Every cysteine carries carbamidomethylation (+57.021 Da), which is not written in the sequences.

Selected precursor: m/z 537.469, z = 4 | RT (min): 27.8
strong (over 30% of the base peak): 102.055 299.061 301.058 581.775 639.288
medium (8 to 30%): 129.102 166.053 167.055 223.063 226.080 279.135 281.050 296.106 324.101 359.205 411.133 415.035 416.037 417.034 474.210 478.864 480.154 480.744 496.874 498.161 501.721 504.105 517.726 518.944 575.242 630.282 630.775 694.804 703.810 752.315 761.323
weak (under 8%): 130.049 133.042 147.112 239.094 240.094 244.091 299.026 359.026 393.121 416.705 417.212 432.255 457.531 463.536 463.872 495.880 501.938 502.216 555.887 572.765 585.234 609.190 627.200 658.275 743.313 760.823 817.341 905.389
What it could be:
  CYSSENEDSDQDREERK, probability 0.99
Modifications: only the fixed ones
Protein: Ragulator complex protein LAMTOR1 (LAMTOR1, Q6IAA8)
Organism: Homo sapiens
Fragment annotation:
  102.055 imm(E)
  129.102 y1-18
  133.042 a1
  147.112 y1
  226.080 int EN-18
  244.091 int EN
  296.106 a2
  324.101 b2
  359.205 y5^2
  393.121 b3-18
  411.133 b3
  432.255 y3
  480.154 b4-18
  480.744 y7^2
  498.161 b4
  572.765 y9-18^2
  581.775 y9^2
  609.190 b5-18
  627.200 b5
  630.282 y10-18^2
  630.775 y10-17^2
  639.288 y10^2
  694.804 y11-18^2
  703.810 y11^2
  752.315 y12-17^2
  760.823 y12^2
  761.323 y12^2 13C

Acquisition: The biological material was derived from Homo sapiens. Experimental condition: material: colorectal tissue, microdissected cells (FFPE); clinical group: normal mucosa. Fragmentation: HCD.